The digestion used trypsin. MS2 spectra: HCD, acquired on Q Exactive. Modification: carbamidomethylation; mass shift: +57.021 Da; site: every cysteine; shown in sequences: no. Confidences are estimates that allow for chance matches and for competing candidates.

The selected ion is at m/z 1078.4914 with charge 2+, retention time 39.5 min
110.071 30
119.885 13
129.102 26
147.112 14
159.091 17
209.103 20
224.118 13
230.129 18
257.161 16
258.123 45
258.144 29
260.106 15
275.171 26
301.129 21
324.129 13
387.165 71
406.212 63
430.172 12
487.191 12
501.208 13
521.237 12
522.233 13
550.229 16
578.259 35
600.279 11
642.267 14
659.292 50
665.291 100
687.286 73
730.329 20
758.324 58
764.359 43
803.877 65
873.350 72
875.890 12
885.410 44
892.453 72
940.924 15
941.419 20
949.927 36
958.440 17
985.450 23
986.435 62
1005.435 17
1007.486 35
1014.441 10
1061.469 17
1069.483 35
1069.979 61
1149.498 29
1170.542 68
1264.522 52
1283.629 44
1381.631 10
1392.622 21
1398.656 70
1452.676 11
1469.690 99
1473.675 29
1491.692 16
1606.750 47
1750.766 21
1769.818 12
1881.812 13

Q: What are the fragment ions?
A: 147.11 [y1] | 275.17 [y2] | 406.21 [y3] | 521.24 [y4] | 578.26 [y5] | 665.29 [y6] | 764.36 [y7] | 892.45 [y8] | 1007.49 [y9] | 1170.54 [y10] | 1283.63 [y11] | 1398.66 [y12] | 1469.69 [y13] | 1606.75 [y14] | 803.88 [y14++] | 1769.82 [y15] | 885.41 [y15++] | 949.93 [y16++] | 985.45 [y17++] | 258.12 [b2] | 387.17 [b3] | 550.23 [b4] | 687.29 [b5] | 758.32 [b6] | 873.35 [b7] | 986.44 [b8] | 1149.50 [b9] | 1264.52 [b10] | 1392.62 [b11] | 1491.69 [b12] | 1750.77 [b15] | 875.89 [b15++] | 1881.81 [b16] | 1005.44 [b17++] | 129.10 [y1-H2O] | 257.16 [y2-H2O] | 258.14 [y2-NH3] | 1381.63 [y12-NH3] | 1452.68 [y13-NH3] | 940.92 [y16-H2O++] | 1473.68 [b12-H2O] | 230.13 [a2] | 522.23 [a4] | 659.29 [a5] | 730.33 [a6] | 958.44 [a8] | 1069.48 [p-H2O++] | 1069.98 [p-NH3++] | 209.10 [int HA] | 260.11 [int MQ] | 301.13 [int YH] | 324.13 [int HAD] | 430.17 [int EYH] | 487.19 [int YHAD] | 501.21 [int AEYH] | 110.07 [H immonium] | 159.09 [W immonium] | 941.42 [y16-H2O++ iso1]

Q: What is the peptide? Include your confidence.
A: WAEYHADIYDKVSGDMQK
Certainty: 0.99

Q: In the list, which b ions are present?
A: b2, b3, b4, b5, b6, b7, b8, b9, b10, b11, b12, b15, b16 and b17.

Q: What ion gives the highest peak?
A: The peak at m/z 665.291 is assigned to y6, which represents the last 6 residues (SGDMQK), charge 1+.

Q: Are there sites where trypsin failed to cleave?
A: Yes; the enzyme missed 1, after K11.

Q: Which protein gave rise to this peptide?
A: 14 kDa phosphohistidine phosphatase (PHPT1, Q9NRX4), residues 49 to 66.